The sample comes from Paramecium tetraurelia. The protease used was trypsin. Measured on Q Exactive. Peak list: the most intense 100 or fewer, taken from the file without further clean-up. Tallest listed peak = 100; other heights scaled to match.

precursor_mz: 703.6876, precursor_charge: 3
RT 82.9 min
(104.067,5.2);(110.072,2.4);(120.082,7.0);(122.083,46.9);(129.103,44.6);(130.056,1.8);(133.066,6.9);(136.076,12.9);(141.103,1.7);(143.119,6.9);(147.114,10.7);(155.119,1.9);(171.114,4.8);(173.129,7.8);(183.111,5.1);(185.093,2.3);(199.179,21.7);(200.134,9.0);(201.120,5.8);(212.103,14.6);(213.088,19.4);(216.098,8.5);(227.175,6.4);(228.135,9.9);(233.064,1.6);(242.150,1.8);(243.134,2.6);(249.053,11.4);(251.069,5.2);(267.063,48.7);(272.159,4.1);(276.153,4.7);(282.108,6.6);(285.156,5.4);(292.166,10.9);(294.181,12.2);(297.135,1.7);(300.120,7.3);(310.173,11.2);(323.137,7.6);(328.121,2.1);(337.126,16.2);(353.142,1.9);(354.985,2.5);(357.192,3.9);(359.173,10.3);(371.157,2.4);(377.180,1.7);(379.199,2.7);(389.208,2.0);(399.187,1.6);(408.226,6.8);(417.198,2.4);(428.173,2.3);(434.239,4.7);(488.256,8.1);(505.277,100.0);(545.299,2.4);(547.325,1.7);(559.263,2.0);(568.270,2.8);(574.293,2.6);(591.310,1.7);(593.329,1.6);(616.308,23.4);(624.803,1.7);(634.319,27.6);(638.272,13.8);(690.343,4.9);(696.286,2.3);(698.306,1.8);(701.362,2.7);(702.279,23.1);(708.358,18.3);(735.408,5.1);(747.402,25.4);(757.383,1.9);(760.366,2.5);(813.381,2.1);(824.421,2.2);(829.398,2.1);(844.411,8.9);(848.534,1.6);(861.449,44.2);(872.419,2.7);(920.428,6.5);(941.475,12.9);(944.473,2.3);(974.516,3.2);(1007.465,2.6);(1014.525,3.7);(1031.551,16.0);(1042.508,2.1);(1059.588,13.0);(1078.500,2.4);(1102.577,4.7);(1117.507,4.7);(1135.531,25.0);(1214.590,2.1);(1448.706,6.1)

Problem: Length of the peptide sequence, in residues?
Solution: It contains 19 residues.

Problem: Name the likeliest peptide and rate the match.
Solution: YKSITDPDSAGLNIEPNFK (confidence 99%)

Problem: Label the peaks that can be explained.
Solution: {"120.082": "F immonium", "129.103": "y1-H2O", "136.076": "Y immonium", "143.119": "internal GL-CO", "147.114": "y1", "171.114": "internal GL", "185.093": "internal DP-CO", "212.103": "internal PN", "213.088": "internal DP", "216.098": "internal SAG", "228.135": "internal LN", "242.150": "internal AGL", "243.134": "internal IE", "282.108": "internal PDS-H2O", "285.156": "internal GLN", "292.166": "b2", "294.181": "y2", "300.120": "internal PDS", "359.173": "internal PNF", "371.157": "internal PDSA", "379.199": "b3", "408.226": "y3", "417.198": "internal SITD", "488.256": "y4-NH3", "505.277": "y4", "559.263": "b11-H2O(2+)", "568.270": "b11(2+)", "593.329": "b5", "616.308": "y5-H2O", "624.803": "b12(2+)", "634.319": "y5", "690.343": "b6-H2O", "701.362": "y13(2+)", "708.358": "b6", "747.402": "y6", "844.411": "y7-NH3", "861.449": "y7", "920.428": "b8", "974.516": "y8", "1007.465": "b9", "1014.525": "y9-NH3", "1031.551": "y9", "1078.500": "b10", "1102.577": "y10", "1117.507": "b11-H2O", "1135.531": "b11"}

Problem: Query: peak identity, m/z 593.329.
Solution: m/z 593.329 corresponds to b5, i.e. the first 5 residues (YKSIT), charge 1+.

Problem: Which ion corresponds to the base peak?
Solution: The peak at m/z 505.277 is y4: the last 4 residues (PNFK), charge 1+.

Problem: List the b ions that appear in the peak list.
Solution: b2, b3, b5, b6, b8, b9, b10, b11 and b12.

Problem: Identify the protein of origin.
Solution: Heat shock protein 90 (HSP90-2, Q9GYX4), residues 19 to 37.